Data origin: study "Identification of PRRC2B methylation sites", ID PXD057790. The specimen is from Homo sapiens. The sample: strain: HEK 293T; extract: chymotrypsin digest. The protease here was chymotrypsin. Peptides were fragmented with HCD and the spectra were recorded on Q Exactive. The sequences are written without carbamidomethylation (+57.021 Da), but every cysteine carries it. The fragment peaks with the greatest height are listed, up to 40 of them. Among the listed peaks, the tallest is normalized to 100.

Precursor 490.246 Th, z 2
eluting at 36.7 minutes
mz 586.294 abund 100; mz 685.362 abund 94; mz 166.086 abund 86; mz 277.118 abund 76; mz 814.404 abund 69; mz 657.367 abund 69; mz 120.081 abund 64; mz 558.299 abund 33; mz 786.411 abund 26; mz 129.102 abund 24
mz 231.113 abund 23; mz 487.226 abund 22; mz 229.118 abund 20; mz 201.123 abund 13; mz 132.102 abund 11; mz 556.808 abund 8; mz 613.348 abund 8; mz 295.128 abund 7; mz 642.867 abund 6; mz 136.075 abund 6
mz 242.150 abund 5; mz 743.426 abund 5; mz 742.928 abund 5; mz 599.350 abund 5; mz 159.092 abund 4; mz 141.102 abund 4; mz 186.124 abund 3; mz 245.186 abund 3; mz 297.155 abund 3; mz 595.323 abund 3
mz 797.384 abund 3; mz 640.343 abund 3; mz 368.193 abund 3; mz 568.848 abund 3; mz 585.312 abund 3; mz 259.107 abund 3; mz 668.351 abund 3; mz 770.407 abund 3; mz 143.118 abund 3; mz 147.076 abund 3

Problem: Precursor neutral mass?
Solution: Multiplying (m/z − 1.00728) by 2 gives a neutral mass of 978.477 Da.

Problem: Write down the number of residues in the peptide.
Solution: It has 9 residues.

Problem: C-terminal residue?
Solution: Phenylalanine (F)

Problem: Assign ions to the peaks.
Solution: 166.086 (y1+ +F), 295.128 (y2+ +E), 487.226 (b5+), 586.294 (b6+ +V), 685.362 (b7+ +V), 814.404 (b8+ +E), 277.118 (y2-H2O+), 797.384 (b8-NH3+), 558.299 (a6+), 657.367 (a7+), 786.411 (a8+), 201.123 (int VE-CO), 229.118 (int VE), 120.081 (Imm-F)

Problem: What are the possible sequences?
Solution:
1. RDGTGVVEF (almost certain)

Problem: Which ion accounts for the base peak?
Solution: Assignment for m/z 586.294: b6+, i.e. the first 6 residues (RDGTGV), charge 1+.

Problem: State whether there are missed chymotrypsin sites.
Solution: It has none.

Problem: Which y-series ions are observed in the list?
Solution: y1 and y2.